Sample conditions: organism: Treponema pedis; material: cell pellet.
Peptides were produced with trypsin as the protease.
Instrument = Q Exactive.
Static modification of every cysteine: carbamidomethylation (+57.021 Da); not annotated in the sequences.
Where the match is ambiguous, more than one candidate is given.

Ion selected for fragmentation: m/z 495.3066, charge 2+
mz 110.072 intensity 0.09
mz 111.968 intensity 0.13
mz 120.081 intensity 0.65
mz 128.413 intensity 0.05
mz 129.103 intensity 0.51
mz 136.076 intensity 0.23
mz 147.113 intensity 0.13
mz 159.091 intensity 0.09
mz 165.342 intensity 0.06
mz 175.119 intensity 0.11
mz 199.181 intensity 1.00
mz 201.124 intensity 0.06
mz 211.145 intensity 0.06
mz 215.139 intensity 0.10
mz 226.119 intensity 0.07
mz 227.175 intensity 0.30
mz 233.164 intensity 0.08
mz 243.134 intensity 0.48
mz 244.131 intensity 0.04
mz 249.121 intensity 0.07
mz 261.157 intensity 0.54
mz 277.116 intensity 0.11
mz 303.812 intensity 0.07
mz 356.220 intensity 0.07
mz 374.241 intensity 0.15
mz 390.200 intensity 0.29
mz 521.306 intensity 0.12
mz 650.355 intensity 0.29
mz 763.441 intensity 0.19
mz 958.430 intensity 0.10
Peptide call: ILIEFLNK
Estimated confidence: 0.99
Modified residues: none; Bond coverage: 6 of 7; Residues the ladder does not order: none
What each peak is: 147.113: y1 +K; 261.157: y2 +N; 374.241: y3 +L; 521.306: y4 +F; 650.355: y5 +E; 763.441: y6 +I; 227.175: b2 +IL; 129.103: y1-H2O; 244.131: y2-NH3; 199.181: a2; 215.139: internal-IE-CO; 243.134: internal-IE; 356.220: internal-LIE; 120.081: imm. F